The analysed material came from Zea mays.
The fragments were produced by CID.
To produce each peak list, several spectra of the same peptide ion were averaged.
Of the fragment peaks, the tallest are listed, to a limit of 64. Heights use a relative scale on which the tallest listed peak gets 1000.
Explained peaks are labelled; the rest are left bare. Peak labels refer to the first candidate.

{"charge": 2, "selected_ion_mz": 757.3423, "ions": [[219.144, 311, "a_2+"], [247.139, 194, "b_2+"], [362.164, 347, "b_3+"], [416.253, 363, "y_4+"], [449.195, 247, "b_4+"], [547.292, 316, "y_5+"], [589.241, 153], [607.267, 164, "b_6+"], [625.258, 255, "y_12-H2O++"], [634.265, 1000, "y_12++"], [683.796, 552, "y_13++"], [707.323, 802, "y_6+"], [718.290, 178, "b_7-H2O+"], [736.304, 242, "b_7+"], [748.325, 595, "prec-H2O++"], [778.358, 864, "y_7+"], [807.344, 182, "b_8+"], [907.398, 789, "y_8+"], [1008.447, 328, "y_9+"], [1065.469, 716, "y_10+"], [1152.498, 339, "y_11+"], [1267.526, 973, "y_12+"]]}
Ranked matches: {"FVN(deam)SGTEAC(cam)MGALR": "99%"}
Explained intensity: 98%; Bond coverage: 10 of 13